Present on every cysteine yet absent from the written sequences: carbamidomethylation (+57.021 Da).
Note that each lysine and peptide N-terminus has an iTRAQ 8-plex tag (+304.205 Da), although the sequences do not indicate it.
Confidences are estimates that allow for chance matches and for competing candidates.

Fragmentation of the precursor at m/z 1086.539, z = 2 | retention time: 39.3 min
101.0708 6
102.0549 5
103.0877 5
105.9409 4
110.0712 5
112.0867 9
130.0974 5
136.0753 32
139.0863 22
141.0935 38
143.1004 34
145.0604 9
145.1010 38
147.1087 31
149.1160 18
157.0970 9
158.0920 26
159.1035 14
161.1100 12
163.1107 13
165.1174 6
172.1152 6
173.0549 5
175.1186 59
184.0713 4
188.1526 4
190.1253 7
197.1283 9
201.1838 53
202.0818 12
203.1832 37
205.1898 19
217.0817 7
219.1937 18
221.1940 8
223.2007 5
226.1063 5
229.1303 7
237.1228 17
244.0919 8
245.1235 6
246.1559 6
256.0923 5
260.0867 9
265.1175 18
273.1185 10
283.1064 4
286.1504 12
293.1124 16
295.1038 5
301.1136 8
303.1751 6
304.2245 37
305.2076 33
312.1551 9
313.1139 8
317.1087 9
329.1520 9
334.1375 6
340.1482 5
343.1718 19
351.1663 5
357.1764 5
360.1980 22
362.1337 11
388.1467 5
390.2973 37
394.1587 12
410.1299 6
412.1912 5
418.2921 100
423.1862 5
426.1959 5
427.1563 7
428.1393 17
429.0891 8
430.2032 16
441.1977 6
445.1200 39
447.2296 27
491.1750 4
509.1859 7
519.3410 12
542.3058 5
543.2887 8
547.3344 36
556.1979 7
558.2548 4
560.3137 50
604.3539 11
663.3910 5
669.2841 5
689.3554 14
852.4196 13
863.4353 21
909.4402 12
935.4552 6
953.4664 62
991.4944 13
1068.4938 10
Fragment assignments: y1 = 175.1186, y2 = 246.1559, y3 = 303.1751, y4 = 360.1980, y5 = 447.2296, y6 = 560.3137, y7 = 689.3554, y8 = 852.4196, y9 = 953.4664, y10 = 1068.4938, b1 = 418.2921, b2 = 547.3344, b3 = 604.3539, b6 = 863.4353, b7 = 991.4944, y1-17 = 158.0920, y2-17 = 229.1303, y3-17 = 286.1504, y4-17 = 343.1718, y5-17 = 430.2032, y6-18 = 542.3058, y6-17 = 543.2887, y9-18 = 935.4552, a1 = 390.2973, a2 = 519.3410, int GS = 145.0604, int GD = 173.0549, int GSG-18 = 184.0713, int GSG = 202.0818, int DT = 217.0817, int TY-28 = 237.1228, int DQ = 244.0919, int SGD = 260.0867, int TY = 265.1175, int SGGA = 273.1185, int YE = 293.1124, int GDQ = 301.1136, int GSGD = 317.1087, int DQI = 357.1764, int SGDQ = 388.1467, int TYE = 394.1587, int DTYE = 509.1859, immonium Q = 101.0708, immonium E = 102.0549, immonium R-17 = 112.0867, immonium Y = 136.0753, cleaved tag = 305.2076
Peptide call: IEGSGDQIDTYELSGGAR
Estimated confidence: 0.99
Share of listed intensity explained: 56%; Source protein: Dynamin-1 (Dnm1, P21575); Observed mass: 2171.063 Da

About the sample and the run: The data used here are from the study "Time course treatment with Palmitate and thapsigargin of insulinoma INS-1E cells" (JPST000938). The sample is from Rattus rattus. Digestion was done with trypsin. Acquisition: HCD on LTQ Orbitrap Velos.